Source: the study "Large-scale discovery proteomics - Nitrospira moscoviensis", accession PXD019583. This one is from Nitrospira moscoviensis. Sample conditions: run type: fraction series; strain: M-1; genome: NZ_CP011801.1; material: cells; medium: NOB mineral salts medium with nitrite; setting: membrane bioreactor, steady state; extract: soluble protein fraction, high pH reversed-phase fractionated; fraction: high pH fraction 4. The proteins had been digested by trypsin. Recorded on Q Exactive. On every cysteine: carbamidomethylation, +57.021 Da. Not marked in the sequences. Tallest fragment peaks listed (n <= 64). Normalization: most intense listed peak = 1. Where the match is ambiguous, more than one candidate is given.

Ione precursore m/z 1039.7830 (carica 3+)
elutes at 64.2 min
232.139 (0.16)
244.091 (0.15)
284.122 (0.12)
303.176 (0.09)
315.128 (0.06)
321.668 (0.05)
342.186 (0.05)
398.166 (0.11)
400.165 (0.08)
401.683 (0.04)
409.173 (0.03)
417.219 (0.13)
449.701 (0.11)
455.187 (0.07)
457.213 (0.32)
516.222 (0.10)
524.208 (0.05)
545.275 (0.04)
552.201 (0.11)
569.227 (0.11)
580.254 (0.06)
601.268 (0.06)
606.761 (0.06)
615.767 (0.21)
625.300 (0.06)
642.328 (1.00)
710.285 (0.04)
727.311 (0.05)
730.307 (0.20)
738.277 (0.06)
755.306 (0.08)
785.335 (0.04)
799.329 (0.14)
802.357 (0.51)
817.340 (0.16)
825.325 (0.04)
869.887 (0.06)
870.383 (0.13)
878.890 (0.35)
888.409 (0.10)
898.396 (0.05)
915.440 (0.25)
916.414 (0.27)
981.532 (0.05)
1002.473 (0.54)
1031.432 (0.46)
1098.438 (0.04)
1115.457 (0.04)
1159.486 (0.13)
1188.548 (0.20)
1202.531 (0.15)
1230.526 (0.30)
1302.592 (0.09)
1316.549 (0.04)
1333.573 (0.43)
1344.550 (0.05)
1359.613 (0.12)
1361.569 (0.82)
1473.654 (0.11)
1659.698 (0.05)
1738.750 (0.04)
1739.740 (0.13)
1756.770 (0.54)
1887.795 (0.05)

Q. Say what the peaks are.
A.
232.139: y_2
303.176: y_3
417.219: y_4
545.275: y_5
642.328: y_6
321.668: y_6^2+
802.357: y_7
401.683: y_7^2+
915.440: y_8
1002.473: y_9
1188.548: y_10
1302.592: y_11
1359.613: y_12
1473.654: y_13
1756.770: y_16
878.890: y_16^2+
342.186: b_3
457.213: b_4
601.268: b_6
730.307: b_7
817.340: b_8
409.173: b_8^2+
916.414: b_9
1031.432: b_10
516.222: b_10^2+
1159.486: b_11
580.254: b_11^2+
1230.526: b_12
615.767: b_12^2+
1361.569: b_13
625.300: y_6-17
785.335: y_7-17
1738.750: y_16-18
1739.740: y_16-17
869.887: y_16-18^2+
870.383: y_16-17^2+
799.329: b_8-18
400.165: b_8-18^2+
898.396: b_9-18
449.701: b_9-18^2+
606.761: b_12-18^2+
1344.550: b_13-17
888.409: a_9
1202.531: a_12
1333.573: a_13
244.091: int DQ
284.122: int PGE
315.128: int DQA
398.166: int PGEN
455.187: int PGENG
569.227: int PGENGN

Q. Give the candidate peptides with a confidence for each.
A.
1) RNADGSESVDQAMPGENGNWSLCPQNAGR | confident

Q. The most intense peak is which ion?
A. The signal at m/z 642.328 corresponds to y_6, namely the last 6 residues (PQNAGR), charge 1+.

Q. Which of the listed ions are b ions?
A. b3, b4, b6, b7, b8, b9, b10, b11, b12 and b13.

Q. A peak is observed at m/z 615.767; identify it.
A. It is b_12^2+ at m/z 615.767: the first 12 residues (RNADGSESVDQA), charge 2+.

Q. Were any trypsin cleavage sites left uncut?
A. 1 altogether: after R1.